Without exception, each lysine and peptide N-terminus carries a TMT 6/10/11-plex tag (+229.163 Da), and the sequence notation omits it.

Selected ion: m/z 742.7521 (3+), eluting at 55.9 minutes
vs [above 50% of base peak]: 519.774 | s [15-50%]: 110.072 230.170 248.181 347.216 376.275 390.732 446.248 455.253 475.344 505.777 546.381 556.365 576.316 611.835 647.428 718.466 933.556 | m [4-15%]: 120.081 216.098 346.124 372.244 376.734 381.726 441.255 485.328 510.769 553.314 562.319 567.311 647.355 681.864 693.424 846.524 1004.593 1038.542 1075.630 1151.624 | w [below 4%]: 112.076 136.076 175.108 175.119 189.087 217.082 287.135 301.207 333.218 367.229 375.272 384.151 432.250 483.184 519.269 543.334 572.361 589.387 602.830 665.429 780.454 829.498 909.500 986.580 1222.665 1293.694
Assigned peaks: 519.774 is b8^2+, 376.275 is y1, 110.072 is Imm-H, 556.365 is b4, 455.253 is b7^2+, 647.428 is y4, 576.316 is b9^2+, 718.466 is y5, 475.344 is y2, 230.170 is whole tag, 546.381 is y3, 611.835 is b10^2+, 347.216 is b5^2+, 390.732 is b6^2+, 446.248 is b7-18^2+, 933.556 is y7, 1004.593 is y8, 693.424 is b5, 485.328 is b3, 510.769 is b8-18^2+, 381.726 is b6-18^2+, 1075.630 is y9, 846.524 is y6, 647.355 is b11^2+, 1038.542 is b8, 346.124 is SEE internal, 567.311 is b9-18^2+, 681.864 is b12-18^2+, 372.244 is b2, 1151.624 is b9, 216.098 is SQ internal, 909.500 is b7, 829.498 is y6-17, 602.830 is b10-18^2+, 287.135 is ASQ internal, 665.429 is a5, 780.454 is b6, 1222.665 is b10, 217.082 is SE internal, 301.207 is b1, 189.087 is SE-28 internal, 1293.694 is b11, 483.184 is HSEE internal, 986.580 is y8-18
Best hit: AALAHSEEIAASQATAVK
Match confidence: 99%
Runners-up: none
PTMs: only the fixed ones; Chemical formula: C91[13C]8H166N24[15N]2O31; Intensity explained: 86%; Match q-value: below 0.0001; From protein: Plectin (PLEC, A0A9L0RSR0); Order not shown by the fragments: none

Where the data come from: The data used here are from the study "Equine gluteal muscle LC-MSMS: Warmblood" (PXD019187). This sample is of Equus caballus origin. Recorded for this sample: strain: Warmblood; material: gluteus medius muscle; mixed groups: myofibrillar myopathy and control horses in one TMT10 set; extract: RIPA buffer protein extract, tryptic peptides. Enzyme used for proteolysis: trypsin. Which instrument? Q Exactive HF.